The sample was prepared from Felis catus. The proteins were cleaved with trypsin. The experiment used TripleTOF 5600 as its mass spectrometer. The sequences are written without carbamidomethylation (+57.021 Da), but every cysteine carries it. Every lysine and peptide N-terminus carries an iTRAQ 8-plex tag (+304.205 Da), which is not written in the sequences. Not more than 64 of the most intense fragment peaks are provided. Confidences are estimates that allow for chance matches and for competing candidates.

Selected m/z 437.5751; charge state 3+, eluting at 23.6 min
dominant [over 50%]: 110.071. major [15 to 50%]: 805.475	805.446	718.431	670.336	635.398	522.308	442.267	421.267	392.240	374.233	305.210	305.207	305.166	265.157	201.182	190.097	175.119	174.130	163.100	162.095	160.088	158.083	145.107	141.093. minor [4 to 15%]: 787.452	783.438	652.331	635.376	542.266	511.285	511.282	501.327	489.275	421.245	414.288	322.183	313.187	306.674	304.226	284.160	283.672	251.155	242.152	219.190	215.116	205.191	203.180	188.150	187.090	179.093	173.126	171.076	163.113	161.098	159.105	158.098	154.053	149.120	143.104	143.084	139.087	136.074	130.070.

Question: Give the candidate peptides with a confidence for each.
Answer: HSM[+15.9949]LTVFR - 98%

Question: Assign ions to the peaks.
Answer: {"175.119": "y1", "322.183": "y2", "522.308": "y4", "635.398": "y5", "442.267": "b1", "265.157": "b2^2+", "305.166": "y2-NH3", "718.431": "y6-CH4SO", "511.285": "b2-H2O", "110.071": "Imm-H"}